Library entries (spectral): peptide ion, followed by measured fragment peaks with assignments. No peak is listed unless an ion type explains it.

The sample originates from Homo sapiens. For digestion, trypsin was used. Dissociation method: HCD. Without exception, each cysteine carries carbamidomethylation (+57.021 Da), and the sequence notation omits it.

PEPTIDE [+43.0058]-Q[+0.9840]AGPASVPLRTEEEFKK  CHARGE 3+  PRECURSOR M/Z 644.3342
- 145.061[283] "a1"
- 147.112[330] "y1"
- 155.081[98] "internal GP"
- 169.097[81] "internal PA"
- 173.055[717] "b1"
- 226.120[93] "internal AGP"
- 244.092[384] "b2"
- 256.128[81] "internal PAS"
- 275.207[81] "y2"
- 276.173[74] "internal FK"
- 301.114[155] "b3"
- 422.274[97] "y3"
- 544.298[439] "y14^3+"
- 638.848[503] "y10^2+"
- 688.385[189] "y11^2+"
- 731.898[524] "y12^2+"
- 767.415[345] "y13^2+"
- 815.941[904] "y14^2+"
- 844.454[688] "y15^2+"
- 871.456[85] "y16-NH3^2+"
- 879.972[999] "y16^2+"
- 1276.686[191] "y10"
Certainty: 99%

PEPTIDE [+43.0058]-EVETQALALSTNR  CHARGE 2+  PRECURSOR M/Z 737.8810
- 173.055[576] "b1"
- 175.118[148] "y1"
- 185.128[63] "internal AL"
- 201.123[143] "internal LS"
- 212.103[64] "internal TQ-H2O"
- 216.098[99] "internal TN"
- 229.118[173] "internal VE"
- 230.114[130] "internal TQ"
- 244.129[92] "a2"
- 272.123[569] "b2"
- 312.155[154] "internal VET-H2O"
- 330.165[57] "internal VET"
- 373.172[94] "a3"
- 390.208[192] "y3"
- 401.167[343] "b3"
- 477.241[784] "y4"
- 484.204[145] "b4-H2O"
- 502.212[192] "b4"
- 590.327[601] "y5"
- 612.262[174] "b5-H2O"
- 630.274[119] "b5"
- 661.362[949] "y6"
- 701.307[679] "b6"
- 774.444[844] "y7"
- 814.395[63] "b7"
- 845.484[999] "y8"
- 973.543[553] "y9"
- 1074.589[604] "y10"
- 1203.628[295] "y11"
Certainty: 99%

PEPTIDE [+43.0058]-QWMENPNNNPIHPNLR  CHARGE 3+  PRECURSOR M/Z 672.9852
- 144.076[157] "a1"
- 159.092[114] "immonium W"
- 172.071[516] "b1"
- 175.119[279] "y1"
- 212.103[136] "internal NP"
- 341.123[197] "b2-NH3"
- 358.150[248] "b2"
- 440.188[152] "internal NPNN"
- 499.298[999] "y4"
- 634.828[169] "y11-NH3^2+"
- 636.358[419] "y5"
- 643.342[613] "y11^2+"
- 700.366[217] "y12^2+"
- 756.374[142] "y13-NH3^2+"
- 764.890[137] "y13^2+"
- 846.495[665] "y7"
- 923.451[117] "y15^2+"
- 923.945[180] "y15^2+ isotope"
- 960.529[162] "y8"
- 1057.568[182] "y9-NH3"
- 1074.577[292] "y9"
- 1285.670[163] "y11"
Certainty: 99%

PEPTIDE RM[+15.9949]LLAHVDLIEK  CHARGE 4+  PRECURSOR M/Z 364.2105
- 102.055[73] "immonium E"
- 110.072[960] "immonium H"
- 112.087[107] "immonium R-NH3"
- 129.102[464] "y1-H2O"
- 130.086[335] "y1-NH3"
- 147.113[336] "y1"
- 152.576[84] "b2^2+"
- 181.108[120] "internal AH-CO"
- 209.103[437] "internal AH"
- 240.145[238] "b2-CH4SO"
- 258.145[533] "y2-H2O"
- 276.155[269] "y2"
- 304.144[592] "b2"
- 308.172[81] "internal AHV"
- 322.187[340] "internal LAH"
- 328.187[104] "internal VDL"
- 352.161[107] "internal HVD"
- 353.229[78] "b3-CH4SO"
- 369.707[257] "b6^2+"
- 389.232[380] "a3"
- 417.228[441] "b3"
- 423.199[130] "internal AHVD"
- 427.242[386] "y7^2+"
- 462.761[290] "y8^2+"
- 465.245[60] "internal HVDL"
- 476.755[999] "b8^2+"
- 502.323[115] "y4"
- 519.303[75] "y9^2+"
- 537.350[243] "b5-CH4SO"
- 601.349[237] "b5"
- 617.351[169] "y5"
- 649.366[144] "y11^2+"
- 716.419[348] "y6"
- 853.478[76] "y7"
Certainty: 99%

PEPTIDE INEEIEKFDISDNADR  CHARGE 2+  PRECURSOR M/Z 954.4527
- 175.119[323] "y1"
- 211.108[32] "b2-NH3"
- 228.134[252] "b2"
- 243.134[47] "internal EI"
- 244.092[152] "internal NE"
- 259.092[54] "internal EE"
- 354.165[38] "internal EEI-H2O"
- 357.178[178] "b3"
- 361.181[37] "y3"
- 372.176[102] "internal EEI"
- 373.135[215] "internal NEE"
- 468.209[49] "b4-H2O"
- 469.194[157] "b4-NH3"
- 475.227[528] "y4"
- 486.220[613] "b4"
- 571.310[49] "a5"
- 590.251[56] "y5"
- 599.305[139] "b5"
- 655.305[32] "y11^2+"
- 677.286[530] "y6"
- 711.851[94] "y12^2+"
- 728.345[149] "b6"
- 776.367[129] "y13^2+"
- 790.371[519] "y7"
- 831.886[43] "y14-H2O^2+"
- 840.887[152] "y14^2+"
- 841.381[204] "y14^2+ isotope"
- 897.909[278] "y15^2+"
- 905.397[584] "y8"
- 945.453[209] "parent-H2O^2+"
- 945.942[445] "parent-NH3^2+"
- 1003.509[121] "b8"
- 1052.466[999] "y9"
- 1118.539[204] "b9"
- 1180.561[480] "y10"
- 1231.630[58] "b10"
- 1291.595[41] "y11-H2O"
- 1309.602[591] "y11"
- 1422.690[193] "y12"
- 1433.676[110] "b12"
- 1551.742[50] "y13"
- 1733.793[100] "b15"
Certainty: 99%